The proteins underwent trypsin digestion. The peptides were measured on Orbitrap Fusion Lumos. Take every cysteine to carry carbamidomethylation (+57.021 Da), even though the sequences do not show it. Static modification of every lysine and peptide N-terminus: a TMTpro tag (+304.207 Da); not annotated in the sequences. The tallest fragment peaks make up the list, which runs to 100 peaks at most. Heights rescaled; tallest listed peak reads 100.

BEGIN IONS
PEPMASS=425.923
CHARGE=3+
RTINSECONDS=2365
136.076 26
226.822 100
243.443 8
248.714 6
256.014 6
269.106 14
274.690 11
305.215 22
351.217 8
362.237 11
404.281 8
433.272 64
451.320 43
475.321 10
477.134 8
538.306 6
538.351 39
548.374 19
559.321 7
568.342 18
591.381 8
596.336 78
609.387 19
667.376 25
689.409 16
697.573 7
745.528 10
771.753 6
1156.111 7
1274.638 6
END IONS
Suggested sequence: GAYAASK (secure, 99%)
Modified residues: only the fixed ones | Formula: C45[13C]14H96N10[15N]4O16 | Theoretical neutral mass: 1274.7480 Da | Backbone bonds with an ion: 6 of 6 | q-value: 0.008 | Measured neutral mass: 1274.747 Da | Order not shown by the fragments: none
Annotated peaks:
imm. Y: 136.076
whole tag: 305.215
b1: 362.237
b2: 433.272
y1: 451.320
y2: 538.351
a3: 568.342
y3-H2O: 591.381
b3: 596.336
y3: 609.387
b4: 667.376